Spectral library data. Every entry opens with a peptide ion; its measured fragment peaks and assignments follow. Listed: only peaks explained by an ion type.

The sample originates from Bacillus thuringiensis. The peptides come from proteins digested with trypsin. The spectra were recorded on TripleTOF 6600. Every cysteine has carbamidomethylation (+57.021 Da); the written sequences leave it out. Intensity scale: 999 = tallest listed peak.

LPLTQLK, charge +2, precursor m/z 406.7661
129.103	53	y1-H2O
147.112	69	y1
183.149	149	a2
197.128	19	int. LT-H2O
211.142	112	b2
215.138	17	int. LT
230.114	25	int. TQ
260.197	50	y2
325.188	15	int. LTQ-H2O
343.197	20	int. LTQ
371.231	20	y3-NH3
440.253	78	int. PLTQ
489.303	208	y4
553.334	79	b5
584.375	24	y5-H2O
602.385	394	y5
699.440	999	y6
Confidence: high

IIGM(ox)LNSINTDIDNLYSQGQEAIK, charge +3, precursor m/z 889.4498
129.101	55	y1-H2O
130.085	39	y1-NH3
136.076	95	Imm-Y
147.113	155	y1
199.180	124	a2
216.098	47	int. NT
227.176	53	b2
229.118	36	int. DI
230.076	37	int. DN
260.197	54	y2
284.199	56	b3
315.166	57	int. LNS
331.123	31	int. NTD
331.238	112	y3
343.160	75	int. IDN
431.229	82	b4
445.190	35	int. TDID
460.270	70	y4
512.257	39	y9^2
544.315	68	b5
588.333	49	y5
645.354	255	y6
658.364	102	b6
727.378	39	b7-H2O
728.372	74	b7-NH3
745.388	119	b7
756.389	74	y7-NH3
773.414	161	y7
840.467	59	b8-H2O
841.442	69	b8-NH3
858.471	109	b8
860.444	681	y8
972.519	98	b9
1005.493	34	y9-H2O
1023.505	999	y9
1056.533	50	b10-NH3
1136.590	156	y10
1188.583	315	b11
1233.607	33	y11-NH3
1250.626	122	y11
1301.665	39	b12
1348.646	59	y12-NH3
1365.667	202	y12
1399.684	63	b13-NH3
1416.706	104	b13
1478.754	48	y13
1643.838	85	b15
Confidence: high

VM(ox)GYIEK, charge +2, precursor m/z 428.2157
102.054	51	Imm-E
129.103	230	y1-H2O
136.074	282	Imm-Y
147.112	167	y1
183.113	106	b2-CH4SO
240.135	69	b3-CH4SO
247.110	189	b2
258.143	89	y2-H2O
276.156	198	y2
304.134	82	b3
334.177	44	int. GYI
389.237	102	y3
467.190	76	b4
481.214	54	int. M(ox)GYI
552.292	79	y4
580.283	46	b5
609.324	999	y5
692.357	340	y6-CH4SO
738.351	52	y6-H2O
756.360	887	y6
Confidence: high

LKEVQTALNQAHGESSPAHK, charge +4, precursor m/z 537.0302
101.071	135	Imm-Q
102.056	72	Imm-E
110.071	453	Imm-H
129.102	999	y1-H2O
147.112	220	y1
266.159	62	y2-H2O
470.295	72	b4
510.741	93	y10^2
574.777	72	y11^2
626.324	62	y6
679.341	73	y13-H2O^2
681.385	84	b6-H2O
699.404	82	b6
770.434	72	b7
812.389	344	y8
949.452	197	y9
1262.589	399	y12
1375.675	331	y13
Confidence: high